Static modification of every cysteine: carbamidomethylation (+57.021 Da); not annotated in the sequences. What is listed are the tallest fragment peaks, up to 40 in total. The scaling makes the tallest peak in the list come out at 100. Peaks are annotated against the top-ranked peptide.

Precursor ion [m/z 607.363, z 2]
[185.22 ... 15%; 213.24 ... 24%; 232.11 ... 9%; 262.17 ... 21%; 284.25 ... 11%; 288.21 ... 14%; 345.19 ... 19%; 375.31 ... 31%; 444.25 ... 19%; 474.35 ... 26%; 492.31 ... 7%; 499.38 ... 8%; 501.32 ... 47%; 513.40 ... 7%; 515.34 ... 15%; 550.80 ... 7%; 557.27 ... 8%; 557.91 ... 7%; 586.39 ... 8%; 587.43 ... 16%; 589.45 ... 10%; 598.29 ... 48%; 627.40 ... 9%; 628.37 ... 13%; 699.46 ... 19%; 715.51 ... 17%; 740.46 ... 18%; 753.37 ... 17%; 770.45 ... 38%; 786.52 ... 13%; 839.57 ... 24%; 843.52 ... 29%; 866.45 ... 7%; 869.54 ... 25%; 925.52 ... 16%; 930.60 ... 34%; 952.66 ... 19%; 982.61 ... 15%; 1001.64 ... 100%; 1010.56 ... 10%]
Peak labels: 262.17 (y2); 375.31 (y3); 474.35 (y4); 587.43 (y5); 715.51 (y6); 786.52 (y7); 843.52 (y8); 930.60 (y9); 1001.64 (y10); 501.32 (y10^2); 550.80 (y11^2); 213.24 (b2); 284.25 (b3); 499.38 (b6); 627.40 (b7); 740.46 (b8); 839.57 (b9); 952.66 (b10); 492.31 (y10-18^2); 185.22 (a2); 598.29 (precursor-18^2)
Best hit: IVASGAQIVLSR
Match probability: 99%
Alternative assignments: none
Calculated monoisotopic mass: 1212.7190 Da
Explained intensity: 66%
Bond coverage: 10 of 11
Source protein: T-complex protein 1 subunit eta (AB1Y20_012104, A0AB34IPZ6)
Residues whose order the peaks leave open: S11-R12

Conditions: Sample from Prymnesium parvum. The sample: strain: 12B1; material: lyophilized cell pellet; extract: tryptic peptides (urea/SDS lysate). Digestion: trypsin. Fragmentation by CID; spectra measured on Orbitrap Fusion. Fragments were measured at unit resolution, so match them within 0.5 m/z.